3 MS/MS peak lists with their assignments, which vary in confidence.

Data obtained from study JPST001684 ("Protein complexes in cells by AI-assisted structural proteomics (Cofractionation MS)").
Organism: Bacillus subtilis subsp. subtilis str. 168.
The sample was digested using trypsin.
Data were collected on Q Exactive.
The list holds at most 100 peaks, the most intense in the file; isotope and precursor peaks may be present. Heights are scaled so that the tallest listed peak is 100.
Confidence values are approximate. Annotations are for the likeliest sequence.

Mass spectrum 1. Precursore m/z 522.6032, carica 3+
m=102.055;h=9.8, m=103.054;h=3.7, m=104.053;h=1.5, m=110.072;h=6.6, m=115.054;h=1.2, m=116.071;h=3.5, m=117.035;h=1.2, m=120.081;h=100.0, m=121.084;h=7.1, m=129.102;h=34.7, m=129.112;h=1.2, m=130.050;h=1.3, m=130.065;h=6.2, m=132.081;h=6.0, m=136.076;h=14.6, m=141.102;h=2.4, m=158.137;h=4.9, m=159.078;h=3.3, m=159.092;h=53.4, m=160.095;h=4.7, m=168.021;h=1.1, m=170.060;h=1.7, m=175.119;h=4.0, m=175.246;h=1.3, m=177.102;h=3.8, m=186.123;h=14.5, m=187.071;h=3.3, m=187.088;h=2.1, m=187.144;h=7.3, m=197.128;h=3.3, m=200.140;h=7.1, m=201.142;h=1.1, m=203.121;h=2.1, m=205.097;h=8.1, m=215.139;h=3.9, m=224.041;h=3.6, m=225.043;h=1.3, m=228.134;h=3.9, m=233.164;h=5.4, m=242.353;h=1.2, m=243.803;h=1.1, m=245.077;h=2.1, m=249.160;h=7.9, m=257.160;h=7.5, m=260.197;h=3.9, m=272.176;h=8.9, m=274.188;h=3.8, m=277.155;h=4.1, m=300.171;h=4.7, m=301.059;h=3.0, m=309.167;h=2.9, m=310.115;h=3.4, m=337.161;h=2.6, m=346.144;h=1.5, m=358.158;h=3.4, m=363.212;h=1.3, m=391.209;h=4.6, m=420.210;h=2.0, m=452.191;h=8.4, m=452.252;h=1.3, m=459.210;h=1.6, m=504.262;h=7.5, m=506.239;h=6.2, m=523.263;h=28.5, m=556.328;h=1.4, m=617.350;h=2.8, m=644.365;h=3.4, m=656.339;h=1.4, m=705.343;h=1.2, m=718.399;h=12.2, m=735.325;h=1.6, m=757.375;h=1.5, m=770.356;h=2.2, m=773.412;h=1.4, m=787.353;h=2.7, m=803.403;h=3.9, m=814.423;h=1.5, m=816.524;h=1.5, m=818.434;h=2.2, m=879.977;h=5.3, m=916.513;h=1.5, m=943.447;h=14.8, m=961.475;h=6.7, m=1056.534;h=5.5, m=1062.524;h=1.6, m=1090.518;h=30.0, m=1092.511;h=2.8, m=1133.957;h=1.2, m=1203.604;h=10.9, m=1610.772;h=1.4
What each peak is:
| m/z | ion |
|---|---|
| 129.102 | y1-H2O |
| 136.076 | Y immonium |
| 718.399 | y6 |
| 102.055 | E immonium |
| 249.160 | a2 |
| 504.262 | y4 |
| 300.171 | y5-H2O^2+ |
| 277.155 | b2 |
| 260.197 | y2 |
| 617.350 | y5 |
| 420.210 | b3 |
| 1062.524 | b9 |
| 735.325 | b6 |
Peptide call: YLE[Methyl]GEEITIDELK
Conf.: long shot
Alternatives: nothing close

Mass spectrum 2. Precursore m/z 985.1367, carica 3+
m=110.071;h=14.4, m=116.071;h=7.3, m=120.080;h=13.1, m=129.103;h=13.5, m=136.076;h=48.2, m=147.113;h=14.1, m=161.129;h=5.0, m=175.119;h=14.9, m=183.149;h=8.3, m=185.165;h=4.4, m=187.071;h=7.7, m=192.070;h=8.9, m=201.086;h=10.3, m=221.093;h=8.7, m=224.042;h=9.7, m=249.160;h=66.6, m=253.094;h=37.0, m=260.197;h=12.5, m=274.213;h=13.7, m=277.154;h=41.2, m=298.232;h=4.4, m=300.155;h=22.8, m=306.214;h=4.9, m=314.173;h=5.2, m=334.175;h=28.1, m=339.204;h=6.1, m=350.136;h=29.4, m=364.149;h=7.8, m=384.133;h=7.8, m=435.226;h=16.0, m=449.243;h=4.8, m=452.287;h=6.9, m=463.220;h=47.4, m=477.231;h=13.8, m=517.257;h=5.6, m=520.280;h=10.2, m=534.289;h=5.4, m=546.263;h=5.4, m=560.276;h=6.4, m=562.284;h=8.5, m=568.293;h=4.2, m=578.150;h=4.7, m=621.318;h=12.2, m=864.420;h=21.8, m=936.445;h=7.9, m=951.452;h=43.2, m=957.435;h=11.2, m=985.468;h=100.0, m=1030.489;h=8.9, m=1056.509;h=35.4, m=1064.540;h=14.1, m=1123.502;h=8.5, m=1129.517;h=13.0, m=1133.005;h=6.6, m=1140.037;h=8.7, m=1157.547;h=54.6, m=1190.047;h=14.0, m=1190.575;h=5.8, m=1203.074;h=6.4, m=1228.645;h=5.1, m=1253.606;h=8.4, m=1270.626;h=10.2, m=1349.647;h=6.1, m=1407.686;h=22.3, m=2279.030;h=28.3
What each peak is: nothing assigned
Peptide call: not identified

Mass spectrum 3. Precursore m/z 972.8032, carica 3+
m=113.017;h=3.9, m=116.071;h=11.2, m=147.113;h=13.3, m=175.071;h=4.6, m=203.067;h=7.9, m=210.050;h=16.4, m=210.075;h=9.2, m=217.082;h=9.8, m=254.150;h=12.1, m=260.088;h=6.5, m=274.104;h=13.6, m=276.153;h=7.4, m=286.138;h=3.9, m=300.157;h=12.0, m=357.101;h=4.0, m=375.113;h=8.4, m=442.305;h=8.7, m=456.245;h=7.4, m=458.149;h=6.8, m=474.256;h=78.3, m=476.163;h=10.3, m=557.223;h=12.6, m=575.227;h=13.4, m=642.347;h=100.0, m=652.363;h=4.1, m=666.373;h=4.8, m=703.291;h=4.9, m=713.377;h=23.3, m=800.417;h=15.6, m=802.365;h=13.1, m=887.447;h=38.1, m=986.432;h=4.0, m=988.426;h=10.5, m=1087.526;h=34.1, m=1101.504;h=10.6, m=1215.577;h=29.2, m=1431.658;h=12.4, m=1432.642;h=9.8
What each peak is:
| m/z | ion |
|---|---|
| 642.347 | y6 |
| 474.256 | y4 |
| 887.447 | y9 |
| 1087.526 | y11 |
| 1215.577 | y13 |
| 713.377 | y7 |
| 800.417 | y8 |
| 274.104 | internal GDT |
| 575.227 | b6 |
| 147.113 | y1 |
| 802.365 | b8 |
| 557.223 | b6-H2O |
| 1431.658 | y15 |
| 300.157 | internal GEI |
| 1101.504 | b11 |
| 988.426 | b10 |
| 476.163 | b5 |
| 217.082 | internal DT |
| 375.113 | b4 |
| 203.067 | b2 |
| 456.245 | y4-H2O |
| 276.153 | y2 |
| 458.149 | b5-H2O |
| 260.088 | b3 |
| 703.291 | b7 |
| 175.071 | a2 |
| 357.101 | b4-H2O |
| 286.138 | internal VGE |
Peptide call: DSGDTVQVGEIIGTISEGAGE[Methyl]SSAPAPTEK
Conf.: very likely
Alternatives: nothing close
Modified residues: methylation on E21 | Monoisotopic mass: 2915.3884 Da | Protein match: Dihydrolipoyllysine-residue succinyltransferase component of 2-oxoglutarate dehydrogenase complex (odhB, P16263) | Residues: 61-90 | Order taken from the database: D1-S2, G9-E10, I12-I15, S16-E17, G18-A19, G20-E21, P25-A26, P27-T28